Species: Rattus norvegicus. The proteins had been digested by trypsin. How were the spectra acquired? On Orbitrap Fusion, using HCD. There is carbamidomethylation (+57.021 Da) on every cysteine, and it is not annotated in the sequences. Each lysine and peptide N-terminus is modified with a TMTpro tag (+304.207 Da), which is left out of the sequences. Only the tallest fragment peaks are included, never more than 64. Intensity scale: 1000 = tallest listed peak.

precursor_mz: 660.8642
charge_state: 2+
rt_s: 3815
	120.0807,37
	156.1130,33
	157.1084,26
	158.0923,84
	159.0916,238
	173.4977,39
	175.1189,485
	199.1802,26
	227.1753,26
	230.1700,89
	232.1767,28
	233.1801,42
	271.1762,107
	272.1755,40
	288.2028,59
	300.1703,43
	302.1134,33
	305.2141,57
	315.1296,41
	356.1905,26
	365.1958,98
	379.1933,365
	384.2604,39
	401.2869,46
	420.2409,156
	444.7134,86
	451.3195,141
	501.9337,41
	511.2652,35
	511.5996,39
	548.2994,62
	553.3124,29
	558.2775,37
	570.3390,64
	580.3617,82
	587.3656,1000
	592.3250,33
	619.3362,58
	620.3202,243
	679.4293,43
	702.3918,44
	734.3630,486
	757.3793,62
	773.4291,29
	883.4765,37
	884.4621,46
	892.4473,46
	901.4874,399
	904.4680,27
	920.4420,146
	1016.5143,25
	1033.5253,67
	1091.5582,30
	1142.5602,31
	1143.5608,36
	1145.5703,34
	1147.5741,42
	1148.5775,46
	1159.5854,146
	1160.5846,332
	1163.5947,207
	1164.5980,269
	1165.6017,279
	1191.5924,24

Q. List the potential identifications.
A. DQADWLLR
Confidence: confident

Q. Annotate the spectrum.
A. 157.1084 y1-H2O, 158.0923 y1-NH3, 159.0916 W immonium, 175.1189 y1, 199.1802 internal LL-CO, 227.1753 internal LL, 271.1762 y2-NH3, 272.1755 internal WL-CO, 288.2028 y2, 300.1703 internal WL, 302.1134 internal DW, 305.2141 cleaved tag, 315.1296 internal QAD, 384.2604 y3-NH3, 401.2869 y3, 420.2409 b1, 548.2994 b2, 570.3390 y4-NH3, 587.3656 y4, 619.3362 b3, 702.3918 y5, 734.3630 b4, 773.4291 y6, 883.4765 y7-H2O, 884.4621 y7-NH3, 892.4473 a5, 901.4874 y7, 920.4420 b5, 1033.5253 b6